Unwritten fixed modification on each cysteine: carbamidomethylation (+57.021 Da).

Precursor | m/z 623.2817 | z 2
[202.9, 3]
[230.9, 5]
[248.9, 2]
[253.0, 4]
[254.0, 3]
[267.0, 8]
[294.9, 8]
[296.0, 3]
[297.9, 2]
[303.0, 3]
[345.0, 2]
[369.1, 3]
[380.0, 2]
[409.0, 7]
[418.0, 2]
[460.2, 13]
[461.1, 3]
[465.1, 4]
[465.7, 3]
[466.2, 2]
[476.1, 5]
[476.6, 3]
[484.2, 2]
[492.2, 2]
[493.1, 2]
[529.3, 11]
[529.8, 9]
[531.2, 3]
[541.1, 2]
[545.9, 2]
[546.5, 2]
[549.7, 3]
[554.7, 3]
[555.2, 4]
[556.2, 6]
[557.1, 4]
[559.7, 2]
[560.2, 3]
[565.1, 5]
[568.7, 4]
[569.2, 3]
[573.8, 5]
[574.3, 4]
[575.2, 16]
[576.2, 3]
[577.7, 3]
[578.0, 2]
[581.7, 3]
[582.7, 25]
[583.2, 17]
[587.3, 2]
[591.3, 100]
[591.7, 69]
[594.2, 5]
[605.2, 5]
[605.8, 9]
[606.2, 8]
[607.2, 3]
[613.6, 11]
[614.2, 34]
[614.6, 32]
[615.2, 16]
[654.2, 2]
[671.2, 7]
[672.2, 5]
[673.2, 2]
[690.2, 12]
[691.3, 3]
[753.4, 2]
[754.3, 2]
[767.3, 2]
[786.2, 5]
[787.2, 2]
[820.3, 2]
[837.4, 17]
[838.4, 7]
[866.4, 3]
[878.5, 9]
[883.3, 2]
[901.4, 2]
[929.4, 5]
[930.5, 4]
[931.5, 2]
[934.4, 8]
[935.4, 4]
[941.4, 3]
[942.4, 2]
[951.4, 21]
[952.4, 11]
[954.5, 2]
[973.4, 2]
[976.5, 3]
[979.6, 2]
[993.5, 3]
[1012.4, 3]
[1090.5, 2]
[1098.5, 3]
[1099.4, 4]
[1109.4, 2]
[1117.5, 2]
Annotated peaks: [(460.2, "y4"), (575.2, "y5 +D"), (690.2, "y6 +D"), (837.4, "y7 +F"), (951.4, "y8 +N"), (476.1, "y8²⁺"), (294.9, "b2 +M(ox)F"), (409.0, "b3 +N"), (556.2, "b4 +F"), (671.2, "b5 +D"), (786.2, "b6 +D"), (1099.4, "b9 +ANK"), (934.4, "y8-NH3"), (267.0, "a2"), (614.2, "prec-H2O²⁺"), (461.1, "y4+i"), (576.2, "y5+i"), (691.3, "y6+i"), (787.2, "b6+i"), (838.4, "y7+i"), (935.4, "y8-NH3+i"), (952.4, "y8+i")]
Sequence: M(ox)FNFDDANKK (0.99)
Mods: oxidation on M1
Elemental formula: C54H80N14O18S
Precursor error: -0.6 ppm
Backbone bonds with an ion: 6 of 9
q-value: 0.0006
Precursor neutral mass: 1244.549 Da

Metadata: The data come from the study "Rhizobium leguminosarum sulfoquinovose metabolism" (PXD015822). Organism of origin: Rhizobium cf. leguminosarum. The sample was digested using trypsin. The mass spectrometer used was LTQ Orbitrap Elite, with CID as the fragmentation method. Fragments were measured at unit resolution, so match them within 0.5 m/z.